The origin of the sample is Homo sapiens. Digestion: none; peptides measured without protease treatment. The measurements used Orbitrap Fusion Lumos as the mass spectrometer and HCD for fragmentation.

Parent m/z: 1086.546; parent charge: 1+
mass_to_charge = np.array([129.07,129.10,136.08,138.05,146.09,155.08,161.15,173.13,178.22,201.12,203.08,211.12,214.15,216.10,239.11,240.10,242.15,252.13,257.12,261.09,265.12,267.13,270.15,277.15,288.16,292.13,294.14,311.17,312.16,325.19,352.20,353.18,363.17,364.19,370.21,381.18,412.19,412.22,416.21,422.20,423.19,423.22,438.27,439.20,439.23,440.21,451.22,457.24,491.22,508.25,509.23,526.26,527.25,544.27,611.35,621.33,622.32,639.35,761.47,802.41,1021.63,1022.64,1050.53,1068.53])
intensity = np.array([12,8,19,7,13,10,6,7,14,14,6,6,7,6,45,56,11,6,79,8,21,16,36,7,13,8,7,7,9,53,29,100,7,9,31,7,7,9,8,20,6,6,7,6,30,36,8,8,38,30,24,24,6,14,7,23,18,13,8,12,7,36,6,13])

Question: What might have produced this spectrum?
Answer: QQISSLYTF - almost certain

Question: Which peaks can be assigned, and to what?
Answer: 136.08 Imm-Y, 257.12 b2, 267.13 y2, 270.15 int(ISS-H2O), 288.16 int(ISS), 364.19 int(SLY), 370.21 b3, 412.19 y3-H2O, 416.21 int(QISS), 439.23 b4-H2O, 440.21 b4-NH3, 451.22 int(SSLY), 457.24 b4, 526.26 b5-H2O, 527.25 b5-NH3, 544.27 b5, 639.35 b6-H2O, 802.41 b7-H2O, 1068.53 prec-H2O

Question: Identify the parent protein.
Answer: Calcium homeostasis modulator protein 6 (CALHM6, Q5R3K3), residues 258 to 266.

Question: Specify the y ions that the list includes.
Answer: y2.

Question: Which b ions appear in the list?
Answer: b2, b3, b4 and b5.